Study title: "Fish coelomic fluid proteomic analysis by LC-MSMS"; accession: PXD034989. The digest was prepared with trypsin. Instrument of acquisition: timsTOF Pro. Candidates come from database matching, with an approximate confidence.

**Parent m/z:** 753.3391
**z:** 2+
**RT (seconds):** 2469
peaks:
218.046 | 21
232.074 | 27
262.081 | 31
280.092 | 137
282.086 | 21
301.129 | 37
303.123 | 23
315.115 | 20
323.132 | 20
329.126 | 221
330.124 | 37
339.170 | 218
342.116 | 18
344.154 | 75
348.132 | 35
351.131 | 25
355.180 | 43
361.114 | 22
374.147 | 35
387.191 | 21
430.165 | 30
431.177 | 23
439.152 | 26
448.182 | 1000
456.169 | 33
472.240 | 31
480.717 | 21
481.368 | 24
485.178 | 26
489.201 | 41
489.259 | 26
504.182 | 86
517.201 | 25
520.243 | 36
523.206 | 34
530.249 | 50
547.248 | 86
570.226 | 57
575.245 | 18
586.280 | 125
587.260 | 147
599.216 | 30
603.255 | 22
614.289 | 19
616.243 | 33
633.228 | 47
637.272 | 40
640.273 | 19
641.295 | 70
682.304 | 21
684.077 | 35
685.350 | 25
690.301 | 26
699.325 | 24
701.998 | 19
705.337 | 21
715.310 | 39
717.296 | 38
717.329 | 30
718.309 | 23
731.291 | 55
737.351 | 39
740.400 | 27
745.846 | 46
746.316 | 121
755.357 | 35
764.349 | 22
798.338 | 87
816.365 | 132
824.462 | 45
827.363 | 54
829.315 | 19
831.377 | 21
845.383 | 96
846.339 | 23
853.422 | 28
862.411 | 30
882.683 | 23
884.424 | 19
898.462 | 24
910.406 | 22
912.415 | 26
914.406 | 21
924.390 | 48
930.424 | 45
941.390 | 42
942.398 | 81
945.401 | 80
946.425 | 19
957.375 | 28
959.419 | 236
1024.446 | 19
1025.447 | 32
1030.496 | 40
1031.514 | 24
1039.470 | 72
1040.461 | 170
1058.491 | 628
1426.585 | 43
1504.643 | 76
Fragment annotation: {"y4": 448.182, "b9": 1058.491, "b8": 959.419, "int(PAC[+57.0215])": 329.126, "b9-H2O": 1040.461, "y2": 280.092, "b5": 586.280, "b6": 746.316, "b7": 845.383, "int(TQNC[+57.0215])": 504.182, "y5": 547.248, "b8-NH3": 942.398, "int(TQN)": 344.154, "b7-H2O": 827.363, "a9": 1030.496, "int(NC[+57.0215]V)": 374.147, "y2-H2O": 262.081, "b4": 472.240, "y4-H2O": 430.165, "int(AC[+57.0215])": 232.074, "y3": 351.131}
Interpretation: IETQNC[+57.0215]VNVPAC[+57.0215]T
Confidence: almost certain
Elemental formula: C60H100N18O23S2; Error: -0.9 ppm; Intensity explained: 53%; Backbone bonds with an ion: 8 of 12; Protein match: Properdin (LOC116055155, A0A8C9YNH6); Location: 555-567; Residues the ladder does not order: I1-Q4, C12-T13